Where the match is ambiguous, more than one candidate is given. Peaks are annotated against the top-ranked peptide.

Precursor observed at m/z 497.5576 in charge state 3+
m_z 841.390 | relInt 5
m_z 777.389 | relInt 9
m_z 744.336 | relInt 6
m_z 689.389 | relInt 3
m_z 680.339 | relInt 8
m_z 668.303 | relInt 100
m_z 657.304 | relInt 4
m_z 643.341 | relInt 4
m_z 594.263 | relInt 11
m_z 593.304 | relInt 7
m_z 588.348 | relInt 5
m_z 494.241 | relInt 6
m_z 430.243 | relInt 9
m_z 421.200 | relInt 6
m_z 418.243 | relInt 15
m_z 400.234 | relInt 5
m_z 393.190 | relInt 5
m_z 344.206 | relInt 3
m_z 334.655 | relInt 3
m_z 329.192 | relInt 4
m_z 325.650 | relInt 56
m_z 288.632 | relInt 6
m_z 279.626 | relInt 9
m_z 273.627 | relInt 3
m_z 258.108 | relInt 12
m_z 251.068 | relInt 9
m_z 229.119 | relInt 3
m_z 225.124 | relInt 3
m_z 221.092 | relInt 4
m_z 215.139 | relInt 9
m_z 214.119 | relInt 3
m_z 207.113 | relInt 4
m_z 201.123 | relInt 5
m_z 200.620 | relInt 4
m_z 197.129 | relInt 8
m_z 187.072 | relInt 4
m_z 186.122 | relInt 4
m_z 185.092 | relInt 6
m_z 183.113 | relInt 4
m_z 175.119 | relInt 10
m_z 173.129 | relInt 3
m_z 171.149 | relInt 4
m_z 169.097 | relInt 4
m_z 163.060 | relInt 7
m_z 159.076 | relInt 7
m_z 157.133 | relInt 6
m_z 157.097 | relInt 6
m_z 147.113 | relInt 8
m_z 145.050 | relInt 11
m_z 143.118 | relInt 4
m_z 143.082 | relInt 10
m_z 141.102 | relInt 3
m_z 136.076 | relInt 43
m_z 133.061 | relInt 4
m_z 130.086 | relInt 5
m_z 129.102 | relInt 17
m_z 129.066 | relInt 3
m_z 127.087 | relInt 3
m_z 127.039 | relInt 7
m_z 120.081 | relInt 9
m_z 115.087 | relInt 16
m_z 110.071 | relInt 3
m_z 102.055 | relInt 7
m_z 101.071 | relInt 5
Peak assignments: 175.12 -> y1 +R; 393.19 -> y3 +AM[+15.9949]; 494.24 -> y4 +T; 657.30 -> y5 +Y; 744.34 -> y6 +S; 841.39 -> y7 +P; 421.20 -> y7^2+; 143.08 -> b2 +AA; 258.11 -> b3 +D; 329.19 -> y3-CH4SO; 430.24 -> y4-CH4SO; 593.30 -> y5-CH4SO; 680.34 -> y6-CH4SO; 777.39 -> y7-CH4SO; 115.09 -> a2; 136.08 -> imm. Y
Peptide candidates:
* AADAYGTPSYTAM[+15.9949]R 0.99
Modified residues: oxidation on M13
Molecular formula: C63H95N17O23S
Monoisotopic mass: 1489.6507 Da
Precursor error: +0.2 ppm
Share of listed intensity explained: 28%
Cleavages seen: 8 of 13
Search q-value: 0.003
Protein match: Starch synthase, chloroplastic/amyloplastic (D9Q98_001920, A0A9D4TWM7)
Protein's organism: Chlorella vulgaris
Order not fixed by the main ion series: A4-T7, A12-M13

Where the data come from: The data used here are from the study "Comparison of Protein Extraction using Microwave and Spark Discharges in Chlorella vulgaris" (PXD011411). The sample material stems from Chlorella vulgaris. The sample: material: whole cells; treatment: spark discharge; extract: pellet; time: directly processed. Digestion of the proteins employed trypsin. Precursors were fragmented using HCD; instrument: Q Exactive.